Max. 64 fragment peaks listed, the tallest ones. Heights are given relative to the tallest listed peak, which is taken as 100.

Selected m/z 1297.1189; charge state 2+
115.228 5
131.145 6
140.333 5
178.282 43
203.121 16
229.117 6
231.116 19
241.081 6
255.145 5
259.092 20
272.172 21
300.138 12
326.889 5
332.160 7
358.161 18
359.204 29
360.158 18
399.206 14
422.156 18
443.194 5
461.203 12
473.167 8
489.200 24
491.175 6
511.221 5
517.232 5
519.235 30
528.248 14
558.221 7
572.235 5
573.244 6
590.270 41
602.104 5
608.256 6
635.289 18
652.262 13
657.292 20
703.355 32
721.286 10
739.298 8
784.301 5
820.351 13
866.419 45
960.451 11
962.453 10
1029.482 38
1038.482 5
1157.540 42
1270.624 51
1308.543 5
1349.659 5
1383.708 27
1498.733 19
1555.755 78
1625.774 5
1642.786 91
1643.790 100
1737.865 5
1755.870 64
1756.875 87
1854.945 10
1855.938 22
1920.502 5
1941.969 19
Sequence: MVEEYSVLSGDILQYYLAC[Carbamidomethyl]SPR - very high, 99%
Mods: carbamidomethylation on C19; Elemental formula: C115H177N27O37S2; Mass error: -0.3 ppm; Intensity explained: 81%; Cleavages seen: 19 of 21; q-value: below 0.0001; Source protein: Protein tweety homolog 3 (TTYH3, Q9C0H2); Position in protein: 281-302; Organism: Homo sapiens; Precursor neutral mass: 2592.223 Da; Stretches of unproven order: M1-V2, P21-R22
Annotation: 1643.79: y(14) M+1 | 1642.79: y(14) | 1756.88: y(15) M+1 | 1555.76: y(13) | 1755.87: y(15) | 1270.62: y(10) | 866.42: y(7) | 1157.54: y(9) | 590.27: y(5) | 1029.48: y(8) | 703.36: y(6) | 519.24: y(4) | 359.20: y(3) | 1383.71: y(11) | 489.20: b(4) | 272.17: y(2) | 259.09: int(EE) | 1498.73: y(12) | 1941.97: y(17) | 231.12: b(2) | 358.16: int(VEE) | 360.16: b(3) | 422.16: int(EEY) | 203.12: a(2) | 652.26: b(5) | 820.35: b(7)-H2O | 461.20: a(4) | 1854.95: y(16) | 721.29: b(6)-H2O | 739.30: b(6) | 332.16: a(3) | 573.24: y(5)-NH3 | 229.12: int(VE) | 241.08: int(EE-H2O) | 1737.87: y(15)-H2O | 1625.77: y(14)-NH3 | 255.15: y(2)-NH3 | 1038.48: b(9)

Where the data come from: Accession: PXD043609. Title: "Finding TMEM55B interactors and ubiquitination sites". Sample organism: Homo sapiens. Sample details: strain: U2OS; material: cells; genotype: overexpression of TMEM55B-GFP; extract: GFP immunoprecipitation, gel bands. Protease: trypsin. These are HCD spectra acquired on Orbitrap Fusion Lumos.